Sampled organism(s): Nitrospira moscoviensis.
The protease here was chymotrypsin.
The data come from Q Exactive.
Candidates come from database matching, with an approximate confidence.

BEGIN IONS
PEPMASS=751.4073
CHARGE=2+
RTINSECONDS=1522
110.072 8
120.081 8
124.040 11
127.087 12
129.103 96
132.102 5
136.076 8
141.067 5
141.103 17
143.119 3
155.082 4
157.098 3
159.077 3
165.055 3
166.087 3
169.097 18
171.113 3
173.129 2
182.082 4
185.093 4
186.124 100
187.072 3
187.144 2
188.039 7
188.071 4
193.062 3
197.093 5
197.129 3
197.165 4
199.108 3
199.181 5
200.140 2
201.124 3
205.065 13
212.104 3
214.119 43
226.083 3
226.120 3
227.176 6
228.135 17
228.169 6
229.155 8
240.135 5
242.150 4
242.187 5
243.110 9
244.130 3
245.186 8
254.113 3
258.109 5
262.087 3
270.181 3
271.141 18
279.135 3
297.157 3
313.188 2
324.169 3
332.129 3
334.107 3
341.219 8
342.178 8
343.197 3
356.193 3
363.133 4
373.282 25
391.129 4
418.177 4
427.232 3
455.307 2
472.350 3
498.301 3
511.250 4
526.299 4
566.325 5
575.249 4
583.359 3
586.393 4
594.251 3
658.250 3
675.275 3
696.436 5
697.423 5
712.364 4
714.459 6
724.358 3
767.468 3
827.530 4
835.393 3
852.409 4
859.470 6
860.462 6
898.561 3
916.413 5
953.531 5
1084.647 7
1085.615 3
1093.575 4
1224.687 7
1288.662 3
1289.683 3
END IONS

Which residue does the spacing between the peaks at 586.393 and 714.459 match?
Taking the difference yields 128.066, in agreement with glutamine (Q), residue mass 128.059.

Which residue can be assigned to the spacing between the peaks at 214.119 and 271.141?
A difference of 57.022 is observed; it matches glycine (G), residue mass 57.021.

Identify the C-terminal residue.
Leucine or isoleucine (L/I).

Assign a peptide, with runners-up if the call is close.
1) NVGM[+15.9949]GEAIQNVKLL (0.99)

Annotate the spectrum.
y1: 132.102
y2: 245.186
y3: 373.282
y4: 472.350
y5: 586.393
y6: 714.459
y7: 827.530
y8: 898.561
y10: 1084.647
b2: 214.119
b3: 271.141
b4: 418.177
b7: 675.275
b9: 916.413
y2-H2O: 227.176
y6-NH3: 697.423
b2-NH3: 197.093
b3-NH3: 254.113
b7-NH3: 658.250
a2: 186.124
internal-GEA: 258.109
internal-GM[+15.9949]G: 262.087
internal-AIQ: 313.188
internal-M[+15.9949]GE: 334.107
internal-QNV: 342.178
internal-IQN: 356.193
internal-GM[+15.9949]GE: 391.129
internal-AIQN: 427.232

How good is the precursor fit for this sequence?
Computed m/z 751.4058, giving +2.0 ppm error.

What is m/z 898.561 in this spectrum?
The annotation at m/z 898.561 is y8, which stands for the last 8 residues (AIQNVKLL), charge 1+.

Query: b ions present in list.
b2, b3, b4, b7 and b9.